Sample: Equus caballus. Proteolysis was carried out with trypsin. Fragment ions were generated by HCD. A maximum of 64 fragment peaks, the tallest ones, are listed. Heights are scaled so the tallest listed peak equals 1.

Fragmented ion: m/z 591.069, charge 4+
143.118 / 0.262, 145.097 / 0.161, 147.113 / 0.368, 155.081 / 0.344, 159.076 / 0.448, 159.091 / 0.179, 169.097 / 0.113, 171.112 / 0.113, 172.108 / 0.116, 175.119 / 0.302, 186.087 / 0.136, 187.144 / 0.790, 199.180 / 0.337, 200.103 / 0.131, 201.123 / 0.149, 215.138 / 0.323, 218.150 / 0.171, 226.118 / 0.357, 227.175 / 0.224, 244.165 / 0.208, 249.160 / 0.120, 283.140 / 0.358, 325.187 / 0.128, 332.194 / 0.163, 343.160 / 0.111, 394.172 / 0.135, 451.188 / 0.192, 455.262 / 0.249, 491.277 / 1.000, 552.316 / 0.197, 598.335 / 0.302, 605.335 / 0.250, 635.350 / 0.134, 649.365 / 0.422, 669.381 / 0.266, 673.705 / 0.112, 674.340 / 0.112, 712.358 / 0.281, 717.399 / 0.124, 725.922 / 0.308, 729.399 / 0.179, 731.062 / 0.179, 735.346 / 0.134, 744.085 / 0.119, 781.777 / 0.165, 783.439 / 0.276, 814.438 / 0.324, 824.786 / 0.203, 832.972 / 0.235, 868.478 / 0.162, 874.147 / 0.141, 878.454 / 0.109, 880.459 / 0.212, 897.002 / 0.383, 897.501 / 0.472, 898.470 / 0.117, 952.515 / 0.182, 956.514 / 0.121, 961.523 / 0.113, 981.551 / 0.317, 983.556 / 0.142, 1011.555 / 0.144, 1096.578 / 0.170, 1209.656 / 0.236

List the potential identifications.
SAQGPQGAVDLKLDLRGPPENAK
Reliability: 99%
Alternative assignments: none found

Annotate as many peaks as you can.
y1 147.113
b2 159.076
y2-NH3 201.123
y2 218.150
int QGP 283.140
y3 332.194
int GAVD 343.160
y9^2 491.277
y17^3 598.335
y11^2 605.335
y12^2 669.381
y7 712.358
y13-NH3^2 717.399
y13^2 725.922
y14^2 783.439
y15^2 832.972
y17^2 897.002
y17^2 13C 897.501
y18-NH3^2 952.515
y9 981.551
y10 1096.578
y11 1209.656

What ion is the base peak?
The ion y9^2 gives the peak at m/z 491.277; it corresponds to the last 9 residues (LRGPPENAK), charge 2+.

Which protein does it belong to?
Solute carrier family 36 member 2 (SLC36A2, F6RY40), residues 6 to 28.

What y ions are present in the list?
y1, y2, y3, y7, y9, y10, y11, y12, y13, y14, y15 and y17.

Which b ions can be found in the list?
b2.